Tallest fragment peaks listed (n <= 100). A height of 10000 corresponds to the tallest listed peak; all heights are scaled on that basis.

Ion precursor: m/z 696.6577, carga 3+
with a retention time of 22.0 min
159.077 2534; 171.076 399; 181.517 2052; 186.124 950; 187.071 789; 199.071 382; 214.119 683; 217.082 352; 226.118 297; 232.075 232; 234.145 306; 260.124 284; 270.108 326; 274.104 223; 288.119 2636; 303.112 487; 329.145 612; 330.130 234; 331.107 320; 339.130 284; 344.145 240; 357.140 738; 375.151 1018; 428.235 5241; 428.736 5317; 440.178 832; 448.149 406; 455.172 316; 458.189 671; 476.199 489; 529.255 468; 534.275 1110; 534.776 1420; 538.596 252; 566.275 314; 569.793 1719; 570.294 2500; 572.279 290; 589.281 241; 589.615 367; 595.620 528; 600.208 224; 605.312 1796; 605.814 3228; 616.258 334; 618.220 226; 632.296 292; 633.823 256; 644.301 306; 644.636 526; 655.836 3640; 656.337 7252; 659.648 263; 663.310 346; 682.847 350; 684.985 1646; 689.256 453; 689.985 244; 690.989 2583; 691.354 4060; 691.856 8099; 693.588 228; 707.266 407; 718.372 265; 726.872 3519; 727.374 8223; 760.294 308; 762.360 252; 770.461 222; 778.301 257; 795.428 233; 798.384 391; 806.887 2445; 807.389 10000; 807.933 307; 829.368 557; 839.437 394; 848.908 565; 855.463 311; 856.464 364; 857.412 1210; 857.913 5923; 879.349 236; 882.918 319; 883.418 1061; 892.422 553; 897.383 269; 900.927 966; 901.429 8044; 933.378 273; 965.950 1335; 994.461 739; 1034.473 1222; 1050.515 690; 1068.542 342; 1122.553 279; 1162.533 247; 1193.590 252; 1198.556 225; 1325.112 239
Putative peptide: TGESTC[+57.0215]AATAAPDVRAPC[+57.0215]PR [near certain, 99%]
Molecular formula: C83H138N28O31S2 | Theoretical neutral mass: 2086.9524 Da | Precursor mass error: -0.6 ppm | Protein match: Uncharacterized protein (CHLRE_13g564400v5, A8HRH3) | Observed mass: 2086.951 Da | Order not fixed by the main ion series: T1-G2, P12-D13, V14-A16, P17-R20
Explained peaks:
y4	529.255
y7	855.463
y7++	428.235
y9++	534.275
y10++	569.793
y11++	605.312
y12++	655.836
y13++	691.354
y14++	726.872
y15++	806.887
y16++	857.412
y17++	900.927
b2	159.077
b3	288.119
b4	375.151
b5	476.199
b7	707.266
b8	778.301
b9	879.349
y9-NH3	1050.515
y13-NH3++	682.847
y17-NH3++	892.422
b3-H2O	270.108
b4-H2O	357.140
b5-H2O	458.189
b6-H2O	618.220
b7-H2O	689.256
b8-H2O	760.294
a3	260.124
p-NH3+++	690.989
internal-GES	274.104
internal-C[+57.0215]AA	303.112
y7++ M+1	428.736
y9++ M+1	534.776

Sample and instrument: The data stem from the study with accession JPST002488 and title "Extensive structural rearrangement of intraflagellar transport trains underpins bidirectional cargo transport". The specimen is from Chlamydomonas reinhardtii. Recorded for this sample: strain: CC-4422 (dhc1b-3, mt+); genotype: dhc1b-3 temperature-sensitive dynein-2 heavy chain mutant; material: cilia; treatment: 34 °C for 10 hours, in situ DSSO cross-linking; medium: Tris-acetate-phosphate (TAP); extract: DSSO cross-linked peptides, size exclusion chromatography fraction; fraction: SEC C4. The digestion used trypsin. Measurements were performed with Orbitrap Eclipse as the instrument.